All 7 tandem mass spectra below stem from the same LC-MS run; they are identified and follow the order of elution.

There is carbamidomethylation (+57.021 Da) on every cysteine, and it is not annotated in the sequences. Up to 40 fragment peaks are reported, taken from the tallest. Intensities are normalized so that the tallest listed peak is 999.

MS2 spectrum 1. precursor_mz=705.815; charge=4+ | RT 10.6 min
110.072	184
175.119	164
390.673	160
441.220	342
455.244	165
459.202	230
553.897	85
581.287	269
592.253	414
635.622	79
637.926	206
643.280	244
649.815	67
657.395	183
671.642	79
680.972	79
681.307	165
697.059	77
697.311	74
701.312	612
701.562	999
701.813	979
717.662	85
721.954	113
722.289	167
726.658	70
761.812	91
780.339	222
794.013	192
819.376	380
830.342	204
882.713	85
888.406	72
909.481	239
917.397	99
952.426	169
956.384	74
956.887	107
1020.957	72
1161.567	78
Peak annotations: 701.562 = precursor-NH3^4 | 701.813 = precursor-NH3^4+i | 701.312 = precursor-H2O^4 | 592.253 = y9^2 | 819.376 = b13^2 | 441.220 = y3 | 581.287 = b9^2 | 643.280 = y5 | 909.481 = b7 | 459.202 = y7^2 | 780.339 = y6 | 637.926 = y15^3 | 830.342 = y13^2 | 794.013 = b19^3 | 110.072 = imm. H | 657.395 = b5 | 952.426 = b15^2 | 722.289 = y17^3+i | 681.307 = b16^3+i | 455.244 = b7^2 | 175.119 = y1 | 390.673 = y6^2 | 721.954 = y17^3 | 956.887 = y15^2+i | 917.397 = y7 | 761.812 = y12^2 | 553.897 = y13^3 | 882.713 = b21^3 | 680.972 = b16^3 | 1161.567 = b9 | 956.384 = y15^2 | 1020.957 = b16^2 | 726.658 = b17^3 | 649.815 = b10^2
Peptide candidates: {"RIHIHHDHDHHSDHEHHSDHER": 0.90}
Calculated monoisotopic mass: 2819.2270 Da; Share of listed intensity explained: 94%; Cleavages seen: 10 of 21; Protein's organism: Homo sapiens

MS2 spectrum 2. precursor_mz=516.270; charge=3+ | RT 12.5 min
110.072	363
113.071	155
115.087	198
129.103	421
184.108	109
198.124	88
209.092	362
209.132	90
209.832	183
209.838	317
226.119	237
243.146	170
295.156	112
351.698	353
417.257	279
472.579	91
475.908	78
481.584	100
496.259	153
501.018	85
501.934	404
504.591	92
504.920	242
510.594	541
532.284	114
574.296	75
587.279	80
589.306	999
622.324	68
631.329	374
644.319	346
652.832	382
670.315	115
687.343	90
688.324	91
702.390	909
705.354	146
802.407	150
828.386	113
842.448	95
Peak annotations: 589.306 = y5 | 702.390 = y6 | 510.594 = precursor-NH3^3 | 129.103 = y1-H2O | 652.832 = y11^2 | 351.698 = y6^2 | 644.319 = y11-NH3^2 | 417.257 = y3 | 226.119 = b2-NH3 | 243.146 = b2 | 113.071 = b2-H2O^2 | 670.315 = b6-H2O | 532.284 = y4 | 828.386 = b7-NH3 | 295.156 = y5^2 | 842.448 = y7-NH3 | 688.324 = b6 | 209.132 = y3^2 | 587.279 = b5
Peptide candidates: {"NKTENTR[Deamidated]LGDNRK": 0.99}
Calculated monoisotopic mass: 1545.7859 Da; Share of listed intensity explained: 60%; Cleavages seen: 7 of 12; Protein's organism: Homo sapiens

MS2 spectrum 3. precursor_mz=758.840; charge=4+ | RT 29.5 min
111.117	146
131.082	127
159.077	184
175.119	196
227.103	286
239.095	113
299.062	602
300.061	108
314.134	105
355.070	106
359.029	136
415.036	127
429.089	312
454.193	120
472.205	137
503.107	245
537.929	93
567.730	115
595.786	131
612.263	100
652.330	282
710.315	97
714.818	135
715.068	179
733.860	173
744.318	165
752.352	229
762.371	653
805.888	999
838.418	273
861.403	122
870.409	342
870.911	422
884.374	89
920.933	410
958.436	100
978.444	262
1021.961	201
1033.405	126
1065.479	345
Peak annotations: 805.888 = y14^2 | 762.371 = y13^2 | 870.911 = y15^2+i | 920.933 = y16^2 | 1065.479 = y19^2 | 870.409 = y15^2 | 227.103 = int PE | 652.330 = y11^2 | 838.418 = y7 | 978.444 = y17^2 | 1021.961 = y18^2 | 175.119 = y1 | 159.077 = b2 | 733.860 = y12^2 | 472.205 = b5 | 595.786 = y10^2 | 131.082 = a2 | 861.403 = y15-H2O^2 | 454.193 = b5-H2O | 314.134 = int PES | 612.263 = b7-H2O | 884.374 = b10-H2O
Peptide candidates: {"GTPESGTSGQSSDTESGYLQSHPQHSVDR picked at isotope +1": 0.90}
Calculated monoisotopic mass: 3030.3187 Da; Share of listed intensity explained: 66%; Cleavages seen: 14 of 28; Protein's organism: Homo sapiens

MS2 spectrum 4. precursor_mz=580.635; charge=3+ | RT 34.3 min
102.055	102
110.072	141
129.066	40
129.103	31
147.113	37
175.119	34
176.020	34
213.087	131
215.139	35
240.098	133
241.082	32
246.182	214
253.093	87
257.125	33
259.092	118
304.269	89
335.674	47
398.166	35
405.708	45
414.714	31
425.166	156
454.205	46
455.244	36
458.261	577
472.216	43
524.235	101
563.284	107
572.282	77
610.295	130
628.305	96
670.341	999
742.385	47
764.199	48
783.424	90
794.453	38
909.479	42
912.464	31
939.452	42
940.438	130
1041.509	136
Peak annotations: 670.341 = y6 | 458.261 = y4 | 246.182 = y2 | 425.166 = int PDPD | 1041.509 = y9 | 213.087 = int PD | 259.092 = int EE | 102.055 = imm. E | 524.235 = int PDPDV | 783.424 = y7 | 335.674 = y6^2 | 147.113 = y1 | 241.082 = int EE-H2O | 912.464 = y8 | 129.103 = y1-H2O
Peptide candidates: {"[Acetyl]-TEAKVKEEIPDPDVK": 0.90}
Calculated monoisotopic mass: 1738.8989 Da; Share of listed intensity explained: 63%; Cleavages seen: 7 of 14; Protein's organism: Homo sapiens

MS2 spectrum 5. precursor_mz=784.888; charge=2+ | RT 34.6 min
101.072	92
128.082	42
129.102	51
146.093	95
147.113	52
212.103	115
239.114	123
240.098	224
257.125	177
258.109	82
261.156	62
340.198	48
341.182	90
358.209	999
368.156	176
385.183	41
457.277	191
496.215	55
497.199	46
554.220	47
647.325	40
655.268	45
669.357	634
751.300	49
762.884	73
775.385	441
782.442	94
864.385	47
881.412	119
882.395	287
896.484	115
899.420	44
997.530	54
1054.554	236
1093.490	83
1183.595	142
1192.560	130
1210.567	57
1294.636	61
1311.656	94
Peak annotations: 358.209 = y3 | 669.357 = y6 | 775.385 = precursor-H2O^2 | 882.395 = b8-NH3 | 1054.554 = y10 | 240.098 = b2-NH3 | 457.277 = y4 | 257.125 = b2 | 368.156 = b3-NH3 | 1183.595 = y11 | 1192.560 = b11-H2O | 239.114 = b2-H2O | 881.412 = b8-H2O | 212.103 = int PN | 896.484 = y8 | 782.442 = y7 | 1311.656 = y12 | 101.072 = a1 | 341.182 = y3-NH3 | 1093.490 = b10-H2O | 258.109 = int QE | 261.156 = y2 | 1294.636 = y12-NH3 | 1210.567 = b11 | 496.215 = b4-H2O | 997.530 = y9 | 147.113 = y1 | 129.102 = y1-H2O | 340.198 = y3-H2O | 554.220 = b5-NH3 | 497.199 = b4-NH3 | 655.268 = b6-NH3 | 899.420 = b8 | 385.183 = b3 | 647.325 = y12-H2O^2
Peptide candidates: {"QQQEGTNLPDVPNK picked at isotope +1": 0.90}
Calculated monoisotopic mass: 1566.7638 Da; Share of listed intensity explained: 95%; Cleavages seen: 11 of 13; Protein's organism: Homo sapiens

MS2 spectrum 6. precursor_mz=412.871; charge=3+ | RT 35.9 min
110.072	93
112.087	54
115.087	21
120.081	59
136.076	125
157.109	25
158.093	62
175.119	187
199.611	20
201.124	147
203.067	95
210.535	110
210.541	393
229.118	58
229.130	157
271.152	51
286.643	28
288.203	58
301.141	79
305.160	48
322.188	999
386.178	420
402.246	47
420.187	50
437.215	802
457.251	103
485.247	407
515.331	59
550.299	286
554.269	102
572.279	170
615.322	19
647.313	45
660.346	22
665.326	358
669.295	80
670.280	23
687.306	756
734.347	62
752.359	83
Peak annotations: 322.188 = y2 | 437.215 = y3 | 687.306 = b6 | 386.178 = b3 | 485.247 = b4 | 665.326 = y5 | 550.299 = y4 | 175.119 = y1 | 572.279 = b5 | 201.124 = int DL-CO | 457.251 = a4 | 554.269 = b5-H2O | 203.067 = int SD | 752.359 = y6 | 669.295 = b6-H2O | 734.347 = y6-H2O | 158.093 = y1-NH3 | 120.081 = imm. F | 229.118 = int DL | 112.087 = imm. R-NH3 | 271.152 = b2 | 420.187 = y3-NH3 | 305.160 = y2-NH3 | 647.313 = y5-H2O | 286.643 = b5^2 | 157.109 = y1-H2O | 670.280 = b6-NH3
Peptide candidates: {"NRDVSDLDFR": 0.99}
Calculated monoisotopic mass: 1235.5895 Da; Share of listed intensity explained: 82%; Cleavages seen: 8 of 9; Protein's organism: Homo sapiens

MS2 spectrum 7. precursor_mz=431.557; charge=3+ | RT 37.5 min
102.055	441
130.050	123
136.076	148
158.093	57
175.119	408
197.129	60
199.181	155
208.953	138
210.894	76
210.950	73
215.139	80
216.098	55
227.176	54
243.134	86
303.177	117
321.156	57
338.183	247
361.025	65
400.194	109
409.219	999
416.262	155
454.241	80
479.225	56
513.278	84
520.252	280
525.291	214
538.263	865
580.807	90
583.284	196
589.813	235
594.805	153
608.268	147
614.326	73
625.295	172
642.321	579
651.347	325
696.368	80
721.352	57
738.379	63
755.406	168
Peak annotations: 409.219 = y3 | 538.263 = y4 | 642.321 = b5 | 102.055 = imm. E | 175.119 = y1 | 651.347 = y5 | 520.252 = y4-H2O | 338.183 = y2 | 589.813 = y9^2 | 525.291 = y8^2 | 625.295 = b5-NH3 | 755.406 = b6 | 136.076 = imm. Y | 400.194 = b3 | 580.807 = y9-H2O^2 | 243.134 = int LE | 513.278 = b4 | 215.139 = int LE-CO | 614.326 = a5 | 738.379 = b6-NH3 | 158.093 = y1-NH3 | 321.156 = y2-NH3 | 216.098 = a2
Peptide candidates: {"NERLELEAYR": 0.99}
Calculated monoisotopic mass: 1291.6521 Da; Share of listed intensity explained: 77%; Cleavages seen: 9 of 9; Protein's organism: Homo sapiens

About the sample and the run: The sample analysed here came from Homo sapiens. Sample conditions: strain: U2OS; material: cells; extract: SUMO-modified peptides enriched; method: Q Exactive HF, fractionated; fraction: fraction 1. The digest was prepared with trypsin. The experiment used HCD for fragmentation.